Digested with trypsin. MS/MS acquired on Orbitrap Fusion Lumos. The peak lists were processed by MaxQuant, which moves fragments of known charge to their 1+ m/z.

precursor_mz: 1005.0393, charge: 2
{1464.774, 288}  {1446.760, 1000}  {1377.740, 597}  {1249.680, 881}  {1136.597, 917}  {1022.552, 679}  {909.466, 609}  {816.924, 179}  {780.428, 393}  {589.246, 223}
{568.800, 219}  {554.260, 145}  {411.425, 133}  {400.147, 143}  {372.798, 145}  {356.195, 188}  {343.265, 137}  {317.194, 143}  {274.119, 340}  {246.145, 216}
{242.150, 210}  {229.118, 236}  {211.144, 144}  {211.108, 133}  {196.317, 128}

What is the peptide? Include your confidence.
IITHSLDELNLQSWLNL
Probability: 99%
Next best: none in contention

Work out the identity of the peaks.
[(229.118, "y2-NH3"), (242.150, "int LQ"), (246.145, "y2"), (274.119, "int SW"), (356.195, "int NLQ"), (568.800, "b10^2"), (780.428, "b7"), (816.924, "b14-H2O^2"), (909.466, "b8"), (1022.552, "b9"), (1136.597, "b10"), (1249.680, "b11"), (1377.740, "b12"), (1446.760, "b13-H2O"), (1464.774, "b13")]

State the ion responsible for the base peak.
For m/z 1446.760, the assignment is b13-H2O: the first 13 residues (IITHSLDELNLQS), charge 1+ after loss of water.